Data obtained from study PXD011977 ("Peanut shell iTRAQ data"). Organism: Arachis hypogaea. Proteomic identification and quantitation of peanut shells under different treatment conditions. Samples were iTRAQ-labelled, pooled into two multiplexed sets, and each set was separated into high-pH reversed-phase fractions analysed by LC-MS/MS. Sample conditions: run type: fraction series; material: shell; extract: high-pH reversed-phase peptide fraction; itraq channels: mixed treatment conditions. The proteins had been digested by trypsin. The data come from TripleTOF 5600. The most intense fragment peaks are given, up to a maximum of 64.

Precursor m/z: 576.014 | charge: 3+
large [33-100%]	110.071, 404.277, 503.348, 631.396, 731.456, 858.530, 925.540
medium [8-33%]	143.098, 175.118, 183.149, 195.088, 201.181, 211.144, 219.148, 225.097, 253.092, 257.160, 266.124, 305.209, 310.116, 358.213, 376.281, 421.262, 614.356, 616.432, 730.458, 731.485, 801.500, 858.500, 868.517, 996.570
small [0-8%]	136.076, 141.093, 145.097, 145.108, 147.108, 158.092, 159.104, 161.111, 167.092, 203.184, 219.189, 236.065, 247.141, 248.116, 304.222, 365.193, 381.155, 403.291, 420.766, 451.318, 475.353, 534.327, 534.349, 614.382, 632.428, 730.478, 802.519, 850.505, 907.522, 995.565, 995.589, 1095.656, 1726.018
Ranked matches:
  (itraq8)-VVIDHGAVPIFVR (99%)
PTMs: an iTRAQ 8-plex tag on the N-terminus; Formula: C74[13C]7H132N21[15N]O19; Explained intensity: 80%; Cleavages seen: 11 of 12; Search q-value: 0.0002; Order taken from the database: F11-V12
Marked peaks:
ion	m/z
imm H	110.071
y1-NH3	158.092
internal HG-CO	167.092
y1	175.118
internal PI-CO	183.149
internal HG	195.088
internal PI	211.144
internal FV-CO	219.148
internal DH-CO	225.097
internal FV	247.141
internal DH	253.092
y2-NH3	257.160
internal HGA	266.124
internal DHG	310.116
internal PIF	358.213
internal HGAV	365.193
a1	376.281
b1	404.277
y3	421.262
a2	475.353
b2	503.348
y4	534.349
y5-NH3	614.356
b3	616.432
y5	631.396
y6	730.458
b4	731.456
y7	801.500
b5-H2O	850.505
y8	858.530
b5	868.517
b6-H2O	907.522
b6	925.540
y9	995.589
b7	996.570
b8	1095.656
prec	1726.018